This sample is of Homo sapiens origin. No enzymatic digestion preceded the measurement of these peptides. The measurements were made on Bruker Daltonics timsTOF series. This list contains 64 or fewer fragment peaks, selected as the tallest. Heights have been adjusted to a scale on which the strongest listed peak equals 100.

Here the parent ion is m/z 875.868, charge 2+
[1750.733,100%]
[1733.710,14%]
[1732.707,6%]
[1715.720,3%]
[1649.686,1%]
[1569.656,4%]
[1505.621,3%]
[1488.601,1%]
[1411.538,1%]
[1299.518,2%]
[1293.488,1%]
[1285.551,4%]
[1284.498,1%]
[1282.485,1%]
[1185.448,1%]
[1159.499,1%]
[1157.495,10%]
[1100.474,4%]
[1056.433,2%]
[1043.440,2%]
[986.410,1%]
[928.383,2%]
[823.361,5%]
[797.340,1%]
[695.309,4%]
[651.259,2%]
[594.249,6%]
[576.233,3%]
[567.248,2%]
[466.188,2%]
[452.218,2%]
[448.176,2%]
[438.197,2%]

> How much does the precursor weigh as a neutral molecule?
By the relation M = (m/z − 1.00728) × 2, M is 1749.721 Da.

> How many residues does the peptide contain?
It contains 16 residues.

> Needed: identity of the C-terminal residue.
Tyrosine, Y.

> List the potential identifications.
1) TGSGYQGGGYQQDNRY, firm, 99%

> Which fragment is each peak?
438.197: a5
448.176: b5-H2O
452.218: y3
466.188: b5
567.248: y4
576.233: b6-H2O
594.249: b6
651.259: b7
695.309: y5
823.361: y6
928.383: b10
986.410: y7
1043.440: y8
1056.433: b11
1100.474: y9
1157.495: y10
1282.485: b13-NH3
1285.551: y11
1299.518: b13
1488.601: y13-NH3
1505.621: y13
1569.656: b15
1649.686: y15
1750.733: precursor

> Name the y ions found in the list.
y3, y4, y5, y6, y7, y8, y9, y10, y11, y13 and y15.

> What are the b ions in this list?
b5, b6, b7, b10, b11, b13 and b15.